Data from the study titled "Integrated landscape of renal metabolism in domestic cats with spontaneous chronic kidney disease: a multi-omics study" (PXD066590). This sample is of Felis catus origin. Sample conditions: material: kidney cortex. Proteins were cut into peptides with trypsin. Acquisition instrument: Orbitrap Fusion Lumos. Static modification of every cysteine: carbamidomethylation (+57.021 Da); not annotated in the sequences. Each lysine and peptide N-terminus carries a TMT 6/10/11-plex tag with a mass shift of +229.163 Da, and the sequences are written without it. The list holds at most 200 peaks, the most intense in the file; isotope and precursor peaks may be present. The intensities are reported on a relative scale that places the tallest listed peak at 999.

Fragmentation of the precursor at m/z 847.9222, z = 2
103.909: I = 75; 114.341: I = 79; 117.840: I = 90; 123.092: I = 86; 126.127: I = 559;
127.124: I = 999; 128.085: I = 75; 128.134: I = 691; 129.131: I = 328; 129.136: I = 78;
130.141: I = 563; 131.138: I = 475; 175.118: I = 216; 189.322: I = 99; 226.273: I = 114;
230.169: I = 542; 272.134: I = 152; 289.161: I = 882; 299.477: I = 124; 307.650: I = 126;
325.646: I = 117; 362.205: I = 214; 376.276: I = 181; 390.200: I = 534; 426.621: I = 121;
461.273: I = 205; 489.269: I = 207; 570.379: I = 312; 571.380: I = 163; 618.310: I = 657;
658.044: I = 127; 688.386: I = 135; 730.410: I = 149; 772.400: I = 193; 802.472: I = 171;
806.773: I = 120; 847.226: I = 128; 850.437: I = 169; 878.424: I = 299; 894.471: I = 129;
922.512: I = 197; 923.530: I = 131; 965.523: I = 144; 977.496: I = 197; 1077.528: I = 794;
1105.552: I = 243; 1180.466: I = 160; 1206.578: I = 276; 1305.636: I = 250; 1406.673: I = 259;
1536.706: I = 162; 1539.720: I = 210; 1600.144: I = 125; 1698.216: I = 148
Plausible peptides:
1) CVEPYVQVSDNR (almost certain, 99%)
Molecular formula: C69[13C]4H116N19[15N]O24S; Calculated mass: 1693.8297 Da; Precursor mass error: +0.1 ppm; Share of listed intensity explained: 69%; Bonds covered: 8 of 11; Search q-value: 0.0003; Protein: EGF-like domain-containing protein (EFEMP2, A0ABI7ZMI9); Position in protein: 414-425; Species: Felis catus; Observed mass: 1693.830 Da; Residues whose order the peaks leave open: P4-Y5, V8-D10
Peak annotations: 126.13 -> tag reporter | 127.12 -> tag reporter | 128.13 -> tag reporter | 129.13 -> tag reporter | 129.14 -> tag reporter | 130.14 -> tag reporter | 131.14 -> tag reporter | 175.12 -> y1 | 230.17 -> tag ion | 272.13 -> y2-17 | 289.16 -> y2 | 362.21 -> a1 | 390.20 -> b1 | 461.27 -> a2 | 489.27 -> b2 | 618.31 -> b3 | 878.42 -> b5 | 977.50 -> b6 | 1077.53 -> y9 | 1105.55 -> b7 | 1206.58 -> y10 | 1305.64 -> y11 | 1406.67 -> b10